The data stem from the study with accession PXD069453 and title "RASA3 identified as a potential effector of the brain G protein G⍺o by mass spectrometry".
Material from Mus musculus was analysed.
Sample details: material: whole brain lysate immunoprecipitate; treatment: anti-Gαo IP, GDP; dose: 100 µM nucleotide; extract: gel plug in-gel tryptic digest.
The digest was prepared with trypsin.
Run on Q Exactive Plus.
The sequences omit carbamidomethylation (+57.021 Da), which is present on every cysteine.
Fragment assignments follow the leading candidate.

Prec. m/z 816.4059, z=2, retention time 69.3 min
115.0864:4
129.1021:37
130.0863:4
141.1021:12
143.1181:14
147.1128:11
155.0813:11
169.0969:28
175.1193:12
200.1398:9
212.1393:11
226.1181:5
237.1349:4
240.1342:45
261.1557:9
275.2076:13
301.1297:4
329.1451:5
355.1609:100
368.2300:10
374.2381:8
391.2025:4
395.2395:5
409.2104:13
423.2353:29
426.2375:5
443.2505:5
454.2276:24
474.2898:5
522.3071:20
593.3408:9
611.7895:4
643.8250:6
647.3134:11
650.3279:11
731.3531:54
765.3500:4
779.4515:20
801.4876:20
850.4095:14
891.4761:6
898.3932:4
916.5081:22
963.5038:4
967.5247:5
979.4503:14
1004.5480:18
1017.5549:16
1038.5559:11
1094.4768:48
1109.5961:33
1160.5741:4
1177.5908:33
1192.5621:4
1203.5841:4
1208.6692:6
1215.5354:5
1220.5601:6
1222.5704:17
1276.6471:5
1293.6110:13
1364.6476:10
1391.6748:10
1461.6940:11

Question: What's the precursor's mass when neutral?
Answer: 1630.797 Da, found by subtracting 1.00728 from the m/z and multiplying the difference by 2.

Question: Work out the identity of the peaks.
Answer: a(2) at 143.1181, y(1) at 175.1193, PAA internal at 240.1342, PAAK internal at 368.2300, y(11)(2+) at 611.7895, y(12)(2+) at 647.3134, y(6) at 650.3279, y(14)(2+) at 731.3531, y(8) at 850.4095, y(9) at 979.4503, y(10) at 1094.4768, y(11) at 1222.5704, y(12) at 1293.6110, y(13) at 1364.6476, y(14) at 1461.6940

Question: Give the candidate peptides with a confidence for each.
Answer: {"AVPAAKDEAESMSGLR": 0.99}

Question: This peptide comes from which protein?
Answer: Myosin phosphatase Rho-interacting protein (Mprip, Q5SWZ5), residues 1896 to 1911.

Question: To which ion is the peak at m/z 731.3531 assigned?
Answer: The ion observed at m/z 731.3531 is y(14)(2+). It represents the last 14 residues (PAAKDEAESMSGLR), charge 2+.